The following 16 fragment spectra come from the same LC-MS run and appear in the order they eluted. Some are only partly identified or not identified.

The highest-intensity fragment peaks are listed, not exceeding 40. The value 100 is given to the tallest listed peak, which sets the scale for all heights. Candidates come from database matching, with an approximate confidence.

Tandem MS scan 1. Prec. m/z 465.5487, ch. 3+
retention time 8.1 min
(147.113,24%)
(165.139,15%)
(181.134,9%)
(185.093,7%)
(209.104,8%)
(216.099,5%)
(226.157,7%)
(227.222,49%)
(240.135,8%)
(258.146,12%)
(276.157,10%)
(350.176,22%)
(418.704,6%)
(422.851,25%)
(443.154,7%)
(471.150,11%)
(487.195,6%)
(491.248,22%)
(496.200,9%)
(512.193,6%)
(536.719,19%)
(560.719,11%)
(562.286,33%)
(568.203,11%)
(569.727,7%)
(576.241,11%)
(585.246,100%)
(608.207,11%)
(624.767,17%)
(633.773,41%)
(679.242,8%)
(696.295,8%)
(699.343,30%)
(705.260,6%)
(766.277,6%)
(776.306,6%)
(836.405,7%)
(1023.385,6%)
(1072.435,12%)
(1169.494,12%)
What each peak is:
147.113,y1 +K
276.157,y2 +E
491.248,y4 +SQ
562.286,y5 +A
699.343,y6 +H
350.176,y6²⁺
836.405,y7 +H
418.704,y7²⁺
1072.435,y9 +SC[+45.9877]
536.719,y9²⁺
1169.494,y10 +P
585.246,y10²⁺
633.773,y11²⁺ +P
422.851,y11³⁺
226.157,b2 +KP
696.295,b6
624.767,b11²⁺
258.146,y2-H2O
576.241,y10-H2O²⁺
185.093,internal PS
209.104,internal HA
216.099,internal SQ
471.150,internal PSC[+45.9877]H
568.203,internal PPSC[+45.9877]H
608.207,internal PSC[+45.9877]HH
679.242,internal PSC[+45.9877]HHA
705.260,internal PPSC[+45.9877]HH
Rank 1: KPPSC[+45.9877]HHASQEK (highly likely)
Protein match: NF-X1-type zinc finger protein NFXL1 (nfxl1, A0AB32THU4); Precursor neutral mass: 1393.624 Da

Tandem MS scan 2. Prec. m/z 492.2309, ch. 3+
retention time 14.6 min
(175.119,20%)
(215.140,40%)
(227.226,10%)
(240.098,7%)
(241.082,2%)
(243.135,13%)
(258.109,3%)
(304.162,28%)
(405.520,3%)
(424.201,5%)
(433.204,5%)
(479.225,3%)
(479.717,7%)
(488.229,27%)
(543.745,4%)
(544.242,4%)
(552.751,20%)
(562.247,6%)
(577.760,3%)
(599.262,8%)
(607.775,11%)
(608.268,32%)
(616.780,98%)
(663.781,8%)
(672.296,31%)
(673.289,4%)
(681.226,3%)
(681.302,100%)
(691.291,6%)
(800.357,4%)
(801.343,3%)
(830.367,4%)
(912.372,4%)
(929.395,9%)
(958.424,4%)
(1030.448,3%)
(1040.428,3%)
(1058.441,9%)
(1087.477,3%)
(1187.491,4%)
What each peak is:
175.119,y1 +R
304.162,y2 +E
433.204,y3 +E
562.247,y4 +E
691.291,y5 +E
424.201,y6²⁺ +R
488.229,y7²⁺ +Q
552.751,y8²⁺ +E
616.780,y9²⁺ +Q
681.302,y10²⁺ +E
243.135,b2 +LE
544.242,y4-H2O
830.367,y6-NH3
958.424,y7-NH3
479.225,y7-H2O²⁺
479.717,y7-NH3²⁺
1087.477,y8-NH3
543.745,y8-H2O²⁺
607.775,y9-H2O²⁺
608.268,y9-NH3²⁺
672.296,y10-H2O²⁺
215.140,a2
240.098,internal EQ-H2O
258.109,internal EQ
Rank 1: LEQEQREEEER (almost certain)
Modifications: none; Calculated mass: 1473.6696 Da; Bonds covered: 10 of 10; Precursor neutral mass: 1473.671 Da

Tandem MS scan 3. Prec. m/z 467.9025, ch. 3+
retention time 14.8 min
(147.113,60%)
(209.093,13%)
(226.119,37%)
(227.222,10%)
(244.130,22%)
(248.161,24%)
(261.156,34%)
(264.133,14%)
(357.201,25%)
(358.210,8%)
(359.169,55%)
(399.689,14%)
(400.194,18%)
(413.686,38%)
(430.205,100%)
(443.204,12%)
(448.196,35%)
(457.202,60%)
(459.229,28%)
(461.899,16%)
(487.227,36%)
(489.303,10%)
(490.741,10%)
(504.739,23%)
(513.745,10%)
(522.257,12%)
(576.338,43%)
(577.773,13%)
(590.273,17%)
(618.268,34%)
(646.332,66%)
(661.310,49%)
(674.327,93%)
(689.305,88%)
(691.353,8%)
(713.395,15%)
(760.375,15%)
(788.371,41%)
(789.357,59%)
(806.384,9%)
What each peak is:
147.113,y1 +K
248.161,y2 +T
489.303,y4 +LQ
576.338,y5 +S
713.395,y6 +H
357.201,y6²⁺
400.194,b3 +RNE
487.227,b4 +S
618.268,b5 +M
689.305,b6 +A
413.686,b7²⁺ +H
457.202,b8²⁺ +S
513.745,b9²⁺ +L
577.773,b10²⁺ +Q
358.210,y3-H2O
448.196,b8-H2O²⁺
504.739,b9-H2O²⁺
459.229,a4
590.273,a5
661.310,a6
461.899,prec-H2O³⁺
Rank 1: RNESMAHSLQTK (almost certain)
Modifications: none; Calculated mass: 1400.6830 Da; Bonds covered: 9 of 11; Protein match: Signal recognition particle subunit SRP68 (srp68, A7YYE9); Precursor neutral mass: 1400.686 Da
Probable co-eluting peptide: RSDAPFNK (2+), giving y2 261.156, b3 359.169, b4 430.205, b6 674.327, b7 788.371

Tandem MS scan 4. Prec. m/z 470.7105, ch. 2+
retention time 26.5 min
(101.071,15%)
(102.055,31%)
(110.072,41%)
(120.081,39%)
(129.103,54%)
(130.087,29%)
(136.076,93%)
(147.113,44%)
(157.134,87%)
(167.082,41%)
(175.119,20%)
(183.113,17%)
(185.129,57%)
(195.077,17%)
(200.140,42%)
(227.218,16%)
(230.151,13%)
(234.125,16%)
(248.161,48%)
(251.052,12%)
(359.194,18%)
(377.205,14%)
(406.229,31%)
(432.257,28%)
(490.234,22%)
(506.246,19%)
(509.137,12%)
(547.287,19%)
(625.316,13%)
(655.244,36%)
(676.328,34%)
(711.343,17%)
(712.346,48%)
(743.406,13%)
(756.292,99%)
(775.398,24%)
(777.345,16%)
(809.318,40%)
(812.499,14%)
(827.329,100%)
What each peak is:
147.113,y1 +K
248.161,y2 +T
377.205,y3 +E
506.246,y4 +E
655.244,y5 +C[+45.9877]
756.292,y6 +T
827.329,y7 +A
185.129,b2 +IA
129.103,y1-H2O
130.087,y1-NH3
230.151,y2-H2O
359.194,y3-H2O
809.318,y7-H2O
157.134,a2
251.052,internal TC[+45.9877]
509.137,internal TC[+45.9877]EE
102.055,immonium E
Rank 1: IATC[+45.9877]EETK (highly likely)
Protein match: Regulator of complement activation group 2 gene 1 isoform X1 (rca2.1, A0A8M2B906); Precursor neutral mass: 939.406 Da
Probable co-eluting peptide: EM[Oxidation]MTQVEDERK (3+), giving y3 432.257, y4 547.287, y5 676.328, y6 775.398

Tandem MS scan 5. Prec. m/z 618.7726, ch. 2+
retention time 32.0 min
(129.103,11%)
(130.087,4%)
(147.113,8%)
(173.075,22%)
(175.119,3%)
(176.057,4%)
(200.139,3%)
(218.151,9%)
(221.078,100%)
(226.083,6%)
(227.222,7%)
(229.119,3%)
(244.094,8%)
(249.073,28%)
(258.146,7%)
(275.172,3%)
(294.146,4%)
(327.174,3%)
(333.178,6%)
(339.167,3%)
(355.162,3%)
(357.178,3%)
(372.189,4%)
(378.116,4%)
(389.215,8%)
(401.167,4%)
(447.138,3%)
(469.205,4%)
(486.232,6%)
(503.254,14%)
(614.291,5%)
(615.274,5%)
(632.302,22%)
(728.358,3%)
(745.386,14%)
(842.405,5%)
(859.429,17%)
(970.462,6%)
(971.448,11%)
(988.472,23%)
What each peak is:
147.113,y1 +K
275.172,y2 +Q
389.215,y3 +N
503.254,y4 +N
632.302,y5 +E
745.386,y6 +L
859.429,y7 +N
988.472,y8 +E
249.073,b2 +C[+45.9877]V
378.116,b3 +E
129.103,y1-H2O
130.087,y1-NH3
258.146,y2-NH3
372.189,y3-NH3
486.232,y4-NH3
614.291,y5-H2O
615.274,y5-NH3
728.358,y6-NH3
842.405,y7-NH3
970.462,y8-H2O
971.448,y8-NH3
221.078,a2
226.083,internal EN-H2O
229.119,internal VE
244.094,internal EN
339.167,internal ENL-H2O
357.178,internal ENL
Rank 1: C[+45.9877]VENLENNQK (highly likely)
Precursor neutral mass: 1235.531 Da

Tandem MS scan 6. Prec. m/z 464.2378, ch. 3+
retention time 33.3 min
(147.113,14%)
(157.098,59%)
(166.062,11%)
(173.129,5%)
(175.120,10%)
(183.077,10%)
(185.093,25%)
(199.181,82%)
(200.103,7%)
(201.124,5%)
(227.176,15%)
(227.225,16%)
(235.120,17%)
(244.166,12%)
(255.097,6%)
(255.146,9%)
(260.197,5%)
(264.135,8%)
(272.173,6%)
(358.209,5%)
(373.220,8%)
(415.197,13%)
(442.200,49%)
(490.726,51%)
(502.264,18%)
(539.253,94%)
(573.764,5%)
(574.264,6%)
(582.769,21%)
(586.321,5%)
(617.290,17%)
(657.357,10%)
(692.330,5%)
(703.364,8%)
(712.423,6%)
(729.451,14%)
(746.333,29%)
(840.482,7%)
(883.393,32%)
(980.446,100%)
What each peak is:
175.120,y1 +R
272.173,y2 +P
373.220,y3 +T
502.264,y4 +E
617.290,y5 +D
746.333,y6 +E
883.393,y7 +H
442.200,y7²⁺
980.446,y8 +P
490.726,y8²⁺
539.253,y9²⁺ +P
582.769,y10²⁺ +S
227.176,b2 +II
255.146,y2-NH3
573.764,y10-H2O²⁺
199.181,a2
157.098,internal SP-CO
173.129,internal IS-CO
185.093,internal SP
201.124,internal IS
235.120,internal PH
574.264,y10-H2O²⁺ iso1
Rank 1: IISPPHEDETPR (almost certain)
Modifications: none; Calculated mass: 1389.6888 Da; Bonds covered: 10 of 11; Protein match: ST3 beta-galactoside alpha-2,3-sialyltransferase 8 isoform X1 (st3gal8, A0AC58GQ76); Precursor neutral mass: 1389.692 Da

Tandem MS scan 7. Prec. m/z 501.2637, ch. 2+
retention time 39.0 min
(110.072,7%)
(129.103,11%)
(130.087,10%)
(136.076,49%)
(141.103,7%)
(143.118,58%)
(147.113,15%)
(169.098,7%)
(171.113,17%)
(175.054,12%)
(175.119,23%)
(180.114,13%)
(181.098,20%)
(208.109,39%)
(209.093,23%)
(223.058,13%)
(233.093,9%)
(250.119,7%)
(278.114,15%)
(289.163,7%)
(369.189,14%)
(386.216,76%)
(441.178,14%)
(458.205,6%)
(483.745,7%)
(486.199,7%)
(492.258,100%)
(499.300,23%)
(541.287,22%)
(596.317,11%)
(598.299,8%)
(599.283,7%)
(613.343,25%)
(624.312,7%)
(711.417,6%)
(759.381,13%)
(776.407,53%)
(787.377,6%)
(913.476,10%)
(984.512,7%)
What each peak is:
175.119,y1 +R
289.163,y2 +N
386.216,y3 +P
499.300,y4 +L
613.343,y5 +N
776.407,y6 +Y
369.189,y3-NH3
596.317,y5-NH3
759.381,y6-NH3
208.109,b2-H2O
209.093,b2-NH3
486.199,b4-NH3
598.299,b5-H2O
599.283,b5-NH3
492.258,prec-H2O²⁺
250.119,internal YN-CO
278.114,internal YN
136.076,immonium Y
Rank 1: QPYNLPNR (almost certain)
Modifications: none; Calculated mass: 1000.5090 Da; Bonds covered: 6 of 7; Protein match: Glycogen [starch] synthase (gys1, Q7SYB8); Precursor neutral mass: 1000.513 Da

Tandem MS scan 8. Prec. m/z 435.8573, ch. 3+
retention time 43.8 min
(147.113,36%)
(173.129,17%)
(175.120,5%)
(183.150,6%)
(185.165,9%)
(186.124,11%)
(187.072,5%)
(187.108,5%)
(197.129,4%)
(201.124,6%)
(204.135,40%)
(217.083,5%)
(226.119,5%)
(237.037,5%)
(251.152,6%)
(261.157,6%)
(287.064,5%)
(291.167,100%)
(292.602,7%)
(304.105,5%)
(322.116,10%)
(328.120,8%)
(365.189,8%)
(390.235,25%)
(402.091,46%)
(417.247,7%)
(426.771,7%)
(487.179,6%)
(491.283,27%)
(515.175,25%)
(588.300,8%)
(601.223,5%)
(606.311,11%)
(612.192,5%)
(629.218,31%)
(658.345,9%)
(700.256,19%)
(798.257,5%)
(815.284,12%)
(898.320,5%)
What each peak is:
147.113,y1 +K
204.135,y2 +G
291.167,y3 +S
390.235,y4 +V
491.283,y5 +T
606.311,y6 +D
402.091,b3 +DC[+45.9877]H
515.175,b4 +L
629.218,b5 +N
700.256,b6 +A
815.284,b7 +D
186.124,y2-H2O
187.108,y2-NH3
588.300,y6-H2O
612.192,b5-NH3
798.257,b7-NH3
898.320,b8-H2O
237.037,a2
487.179,a4
601.223,a5
173.129,internal TV-CO
187.072,internal AD
201.124,internal TV
217.083,internal DT
251.152,internal HL
287.064,internal C[+45.9877]H
Rank 1: DC[+45.9877]HLNADTVSGK (highly likely)
Protein match: AP complex subunit beta (ap2b1, Q6NYJ9); Precursor neutral mass: 1304.550 Da

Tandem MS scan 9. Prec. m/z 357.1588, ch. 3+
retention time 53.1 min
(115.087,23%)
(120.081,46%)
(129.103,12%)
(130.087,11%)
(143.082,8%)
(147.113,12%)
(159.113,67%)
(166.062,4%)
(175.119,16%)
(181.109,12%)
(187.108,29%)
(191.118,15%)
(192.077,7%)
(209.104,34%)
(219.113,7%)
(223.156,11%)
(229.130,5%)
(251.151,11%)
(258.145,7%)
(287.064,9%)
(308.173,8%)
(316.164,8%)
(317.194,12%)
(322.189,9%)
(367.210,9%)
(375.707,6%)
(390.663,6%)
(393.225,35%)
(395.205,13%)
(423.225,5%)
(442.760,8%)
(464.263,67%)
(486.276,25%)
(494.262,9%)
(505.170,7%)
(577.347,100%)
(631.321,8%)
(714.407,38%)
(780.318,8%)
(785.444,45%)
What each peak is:
147.113,y1 +K
423.225,y3 +FE
494.262,y4 +A
631.321,y5 +H
316.164,y5²⁺
780.318,y6 +C[+45.9877]
390.663,y6²⁺
143.082,b2 +AA
129.103,y1-H2O
130.087,y1-NH3
258.145,y2-H2O
115.087,a2
120.081,immonium F
Rank 1: AAFC[+45.9877]HAFEK (highly likely)
Protein match: NADH dehydrogenase [ubiquinone] iron-sulfur protein 5 (ndufs5, Q502P6); Precursor neutral mass: 1068.455 Da
Probable co-eluting peptide: VSVAHLFAAR (3+), giving y1 175.119, b2 187.108, y3 317.194, y4 464.263, y5 577.347, y6 714.407, y7 785.444

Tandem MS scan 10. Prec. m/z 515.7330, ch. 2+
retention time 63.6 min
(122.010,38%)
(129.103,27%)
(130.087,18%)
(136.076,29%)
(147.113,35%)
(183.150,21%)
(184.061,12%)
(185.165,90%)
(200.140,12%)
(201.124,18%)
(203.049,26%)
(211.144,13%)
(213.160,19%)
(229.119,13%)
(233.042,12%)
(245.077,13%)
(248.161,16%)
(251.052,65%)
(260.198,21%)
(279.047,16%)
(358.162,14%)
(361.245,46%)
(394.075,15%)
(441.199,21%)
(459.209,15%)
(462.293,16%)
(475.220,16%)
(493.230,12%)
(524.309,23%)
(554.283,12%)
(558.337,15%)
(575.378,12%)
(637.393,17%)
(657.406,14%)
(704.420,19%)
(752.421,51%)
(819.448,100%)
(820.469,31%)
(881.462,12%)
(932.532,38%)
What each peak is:
147.113,y1 +K
260.198,y2 +L
361.245,y3 +T
524.309,y4 +Y
637.393,y5 +L
752.421,y6 +D
881.462,y7 +E
279.047,b2 +C[+45.9877]E
394.075,b3 +D
129.103,y1-H2O
130.087,y1-NH3
122.010,a1
251.052,a2
358.162,internal EDL
493.230,internal DLYT
136.076,immonium Y
Rank 1: C[+45.9877]EDLYTLK (highly likely)
Protein match: Regulator of complement activation group 2 gene 1 isoform X1 (rca2.1, A0A8M2B906); Precursor neutral mass: 1029.451 Da
Probable co-eluting peptide: VLDELTLTK (2+), giving b2 213.160, y2 248.161, y4 462.293, y5 575.378, y6 704.420, y7 819.448, y8 932.532

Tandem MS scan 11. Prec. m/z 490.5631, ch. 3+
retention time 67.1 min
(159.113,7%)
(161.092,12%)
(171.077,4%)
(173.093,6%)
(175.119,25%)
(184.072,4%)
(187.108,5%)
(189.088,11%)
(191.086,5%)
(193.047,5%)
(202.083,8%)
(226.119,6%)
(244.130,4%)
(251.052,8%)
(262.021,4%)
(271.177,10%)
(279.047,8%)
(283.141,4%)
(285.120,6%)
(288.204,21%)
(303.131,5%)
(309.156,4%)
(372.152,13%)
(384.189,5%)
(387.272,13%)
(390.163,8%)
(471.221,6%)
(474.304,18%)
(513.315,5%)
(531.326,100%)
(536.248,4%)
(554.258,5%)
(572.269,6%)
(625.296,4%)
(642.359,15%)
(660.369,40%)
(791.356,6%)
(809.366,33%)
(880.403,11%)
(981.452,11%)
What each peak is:
175.119,y1 +R
288.204,y2 +L
387.272,y3 +V
474.304,y4 +S
531.326,y5 +G
660.369,y6 +E
809.366,y7 +C[+45.9877]
880.403,y8 +A
981.452,y9 +T
189.088,b2 +ST
303.131,b3 +N
390.163,b4 +S
271.177,y2-NH3
513.315,y5-H2O
642.359,y6-H2O
791.356,y7-H2O
171.077,b2-H2O
285.120,b3-H2O
372.152,b4-H2O
471.221,b5-H2O
572.269,b6-H2O
161.092,a2
159.113,internal SV-CO
173.093,internal TA
184.072,internal NS-H2O
187.108,internal SV
202.083,internal NS
226.119,internal GSV-H2O
244.130,internal GSV
251.052,internal C[+45.9877]E-CO
279.047,internal C[+45.9877]E
Rank 1: STNSVTAC[+45.9877]EGSVLR (highly likely)
Precursor neutral mass: 1468.667 Da

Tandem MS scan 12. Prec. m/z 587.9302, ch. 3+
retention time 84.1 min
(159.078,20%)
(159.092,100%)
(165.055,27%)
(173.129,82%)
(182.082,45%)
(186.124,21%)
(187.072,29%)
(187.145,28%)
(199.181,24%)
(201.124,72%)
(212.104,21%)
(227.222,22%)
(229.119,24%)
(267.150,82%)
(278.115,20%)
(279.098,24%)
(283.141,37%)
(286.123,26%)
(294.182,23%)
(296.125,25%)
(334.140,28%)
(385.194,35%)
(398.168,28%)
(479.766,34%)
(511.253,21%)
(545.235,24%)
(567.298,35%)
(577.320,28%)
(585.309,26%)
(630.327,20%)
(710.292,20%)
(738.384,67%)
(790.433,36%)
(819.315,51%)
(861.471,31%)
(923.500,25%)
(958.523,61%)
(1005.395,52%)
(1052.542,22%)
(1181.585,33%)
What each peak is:
819.315,y6
1005.395,y7 +W
545.235,b5
267.150,y2-NH3
283.141,internal PNA
398.168,internal PNAD
511.253,internal PNADL
159.092,immonium W
Rank 1: FPNADLVWC[+45.9877]QEEHK (about even)
Precursor neutral mass: 1760.769 Da

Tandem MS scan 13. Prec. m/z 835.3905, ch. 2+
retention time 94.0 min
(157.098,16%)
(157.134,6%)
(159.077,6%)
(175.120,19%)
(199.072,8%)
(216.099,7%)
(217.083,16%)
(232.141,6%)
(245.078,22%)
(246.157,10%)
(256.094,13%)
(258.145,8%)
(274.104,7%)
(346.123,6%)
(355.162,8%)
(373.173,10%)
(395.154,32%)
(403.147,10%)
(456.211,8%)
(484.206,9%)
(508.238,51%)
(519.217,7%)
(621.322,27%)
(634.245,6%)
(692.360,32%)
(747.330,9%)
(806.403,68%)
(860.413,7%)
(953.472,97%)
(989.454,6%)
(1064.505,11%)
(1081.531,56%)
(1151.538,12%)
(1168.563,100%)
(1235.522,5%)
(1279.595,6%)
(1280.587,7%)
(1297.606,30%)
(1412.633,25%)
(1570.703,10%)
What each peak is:
175.120,y1 +R
246.157,y2 +A
395.154,y3 +C[+45.9877]
508.238,y4 +L
621.322,y5 +I
692.360,y6 +A
806.403,y7 +N
953.472,y8 +F
1081.531,y9 +Q
1168.563,y10 +S
1297.606,y11 +E
1412.633,y12 +D
1570.703,y14 +GT
157.098,b2 +VG
258.145,b3 +T
373.173,b4 +D
1064.505,y9-NH3
1151.538,y10-NH3
1279.595,y11-H2O
1280.587,y11-NH3
355.162,b4-H2O
484.206,b5-H2O
159.077,internal GT
199.072,internal TD-H2O
216.099,internal SQ
217.083,internal TD
245.078,internal DE
256.094,internal GTD-H2O
274.104,internal GTD
346.123,internal TDE
403.147,internal GTDE
Rank 1: VGTDESQFNAILC[+45.9877]AR (highly likely)
Protein match: Annexin (anxa11b, A0A8M1PC84); Precursor neutral mass: 1668.766 Da

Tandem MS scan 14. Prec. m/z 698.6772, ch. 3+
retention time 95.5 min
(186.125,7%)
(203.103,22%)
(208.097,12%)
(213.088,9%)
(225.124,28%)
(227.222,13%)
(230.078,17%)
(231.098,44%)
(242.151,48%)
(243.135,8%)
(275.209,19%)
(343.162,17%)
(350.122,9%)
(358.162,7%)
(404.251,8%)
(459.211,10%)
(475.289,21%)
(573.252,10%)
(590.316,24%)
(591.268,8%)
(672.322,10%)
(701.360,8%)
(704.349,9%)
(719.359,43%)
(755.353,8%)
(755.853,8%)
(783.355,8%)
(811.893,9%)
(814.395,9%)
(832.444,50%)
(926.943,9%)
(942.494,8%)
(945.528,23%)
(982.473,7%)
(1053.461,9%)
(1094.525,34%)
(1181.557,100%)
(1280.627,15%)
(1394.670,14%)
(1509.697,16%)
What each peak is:
275.209,y2 +KK
404.251,y3 +E
475.289,y4 +A
590.316,y5 +D
719.359,y6 +E
832.444,y7 +L
945.528,y8 +L
1094.525,y9 +C[+45.9877]
1181.557,y10 +S
1280.627,y11 +V
1394.670,y12 +N
1509.697,y13 +D
755.353,y13²⁺
811.893,y14²⁺ +L
926.943,y16²⁺ +TE
242.151,b2 +IQ
814.395,b7
225.124,b2-NH3
203.103,internal TE-CO
213.088,internal TE-H2O
230.078,internal DN
231.098,internal TE
243.135,internal EL
343.162,internal LDN
350.122,internal SC[+45.9877]L
358.162,internal ELD
459.211,internal TELD
755.853,y13²⁺ iso1
Rank 1: IQTELDNVSC[+45.9877]LLEDAEKK (highly likely)
Protein match: Myosin-10 isoform X1 (myh10, A0A8M3BA62); Precursor neutral mass: 2093.010 Da

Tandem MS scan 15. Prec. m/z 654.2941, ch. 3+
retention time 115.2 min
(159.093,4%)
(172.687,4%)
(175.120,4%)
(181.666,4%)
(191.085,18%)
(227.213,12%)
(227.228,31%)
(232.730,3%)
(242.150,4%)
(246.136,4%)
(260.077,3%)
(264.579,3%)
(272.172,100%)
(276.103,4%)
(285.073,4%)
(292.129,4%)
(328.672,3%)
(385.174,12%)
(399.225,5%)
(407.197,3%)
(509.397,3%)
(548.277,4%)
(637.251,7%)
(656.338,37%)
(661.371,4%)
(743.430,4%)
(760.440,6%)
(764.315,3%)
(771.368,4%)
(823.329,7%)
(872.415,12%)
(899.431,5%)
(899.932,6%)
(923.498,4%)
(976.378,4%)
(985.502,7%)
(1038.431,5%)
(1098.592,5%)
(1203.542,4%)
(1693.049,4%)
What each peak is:
175.120,y1 +R
272.172,y2 +P
656.338,y6
328.672,y6²⁺
771.368,y7 +D
872.415,y8 +T
985.502,y9 +L
1098.592,y10 +I
276.103,b3 +SMG
976.378,b8
191.085,a2
242.150,internal QI
292.129,internal YQ
385.174,internal TDPA
Rank 1: SMGFC[+45.9877]YQILTDPATDPR (highly likely)
Protein match: Importin-7 (ipo7, Q6NYN3); Precursor neutral mass: 1959.860 Da
Probable co-eluting peptide: YPIEHGIITNWDDMEK (3+), giving y3 407.197, y5 637.251, y6 823.329, b8 923.498, y8 1038.431

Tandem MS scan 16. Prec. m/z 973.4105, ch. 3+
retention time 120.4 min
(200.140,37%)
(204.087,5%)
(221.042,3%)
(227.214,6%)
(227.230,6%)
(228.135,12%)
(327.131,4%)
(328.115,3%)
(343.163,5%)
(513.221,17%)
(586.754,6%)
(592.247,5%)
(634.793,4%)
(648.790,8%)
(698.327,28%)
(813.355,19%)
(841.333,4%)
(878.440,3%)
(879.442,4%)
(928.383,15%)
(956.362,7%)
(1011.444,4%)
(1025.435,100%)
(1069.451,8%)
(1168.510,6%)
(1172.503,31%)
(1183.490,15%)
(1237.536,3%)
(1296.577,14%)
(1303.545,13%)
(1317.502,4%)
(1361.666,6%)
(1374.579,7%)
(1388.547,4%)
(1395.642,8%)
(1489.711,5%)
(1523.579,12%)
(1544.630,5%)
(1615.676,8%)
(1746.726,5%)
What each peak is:
698.327,y5
813.355,y6 +D
928.383,y7 +D
1025.435,y8 +P
513.221,y8²⁺
1172.503,y9 +F
586.754,y9²⁺
1303.545,y10 +M
1374.579,y11 +A
1523.579,y12 +C[+45.9877]
228.135,b2 +NI
343.163,b3 +D
1011.444,b9
1183.490,b11 +GD
592.247,b11²⁺
1296.577,b12 +L
648.790,b12²⁺
1395.642,b13 +V
1544.630,b14 +C[+45.9877]
1615.676,b15 +A
1746.726,b16 +M
200.140,a2
221.042,internal C[+45.9877]A
328.115,internal PDD
Rank 1: NIDSSDIHEGDLVC[+45.9877]AMFPDDSSWYR (highly likely)
Precursor neutral mass: 2917.210 Da

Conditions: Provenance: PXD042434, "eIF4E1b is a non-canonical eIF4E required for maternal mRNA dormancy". Organism of origin: Danio rerio. The peptides come from proteins digested with trypsin. How were the ions fragmented? By HCD.